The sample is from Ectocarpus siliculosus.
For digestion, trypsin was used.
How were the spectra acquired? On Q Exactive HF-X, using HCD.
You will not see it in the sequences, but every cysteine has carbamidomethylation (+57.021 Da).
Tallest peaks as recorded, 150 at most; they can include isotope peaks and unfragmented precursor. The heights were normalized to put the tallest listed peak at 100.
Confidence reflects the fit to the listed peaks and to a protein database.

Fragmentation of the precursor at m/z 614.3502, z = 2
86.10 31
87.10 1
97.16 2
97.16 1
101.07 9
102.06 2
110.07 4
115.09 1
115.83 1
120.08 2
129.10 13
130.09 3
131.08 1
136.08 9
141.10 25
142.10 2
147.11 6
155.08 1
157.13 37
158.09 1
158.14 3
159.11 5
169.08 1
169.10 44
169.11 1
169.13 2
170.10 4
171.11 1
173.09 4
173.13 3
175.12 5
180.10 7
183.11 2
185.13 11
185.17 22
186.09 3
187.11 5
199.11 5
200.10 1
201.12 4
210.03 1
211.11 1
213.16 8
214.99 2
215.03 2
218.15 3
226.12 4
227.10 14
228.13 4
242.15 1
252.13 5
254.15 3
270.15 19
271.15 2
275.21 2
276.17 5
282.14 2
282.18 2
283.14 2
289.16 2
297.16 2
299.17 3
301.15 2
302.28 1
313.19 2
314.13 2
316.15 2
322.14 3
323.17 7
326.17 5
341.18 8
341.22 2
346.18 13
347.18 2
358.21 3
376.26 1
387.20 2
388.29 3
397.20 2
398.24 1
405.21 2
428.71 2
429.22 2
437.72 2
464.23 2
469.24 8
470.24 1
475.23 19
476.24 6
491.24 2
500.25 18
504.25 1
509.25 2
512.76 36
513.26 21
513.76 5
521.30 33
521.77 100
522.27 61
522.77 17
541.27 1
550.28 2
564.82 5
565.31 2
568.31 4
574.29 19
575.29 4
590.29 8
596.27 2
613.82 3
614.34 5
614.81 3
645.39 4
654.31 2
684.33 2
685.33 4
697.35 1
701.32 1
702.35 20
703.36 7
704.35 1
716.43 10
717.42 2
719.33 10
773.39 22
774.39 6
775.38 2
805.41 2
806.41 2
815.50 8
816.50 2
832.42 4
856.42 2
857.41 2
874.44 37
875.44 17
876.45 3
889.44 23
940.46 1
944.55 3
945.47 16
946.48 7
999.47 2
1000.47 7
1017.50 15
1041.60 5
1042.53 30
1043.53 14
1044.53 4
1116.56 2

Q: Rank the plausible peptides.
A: VSPEVAAADLKK (0.99)

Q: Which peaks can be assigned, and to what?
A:
* 147.11 = y1
* 275.21 = y2
* 388.29 = y3
* 645.39 = y6
* 716.43 = y7
* 815.50 = y8
* 944.55 = y9
* 1041.60 = y10
* 521.30 = y10++
* 564.82 = y11++
* 187.11 = b2
* 129.10 = y1-H2O
* 130.09 = y1-NH3
* 169.10 = b2-H2O
* 159.11 = a2
* 86.10 = immonium L/I
* 102.06 = immonium E
* 87.10 = immonium L/I M+1
* 170.10 = b2-H2O M+1
* 816.50 = y8 M+1
Likely interfering peptide: AIPATAQVEGGGR/2 at m/z 613.83, with y1 175.12, b2 185.13, b3 282.18, y3 289.16, y4 346.18, y5 475.23, y6 574.29, y7 702.35, y8 773.39, y9 874.44, y10 945.47, y11 1042.53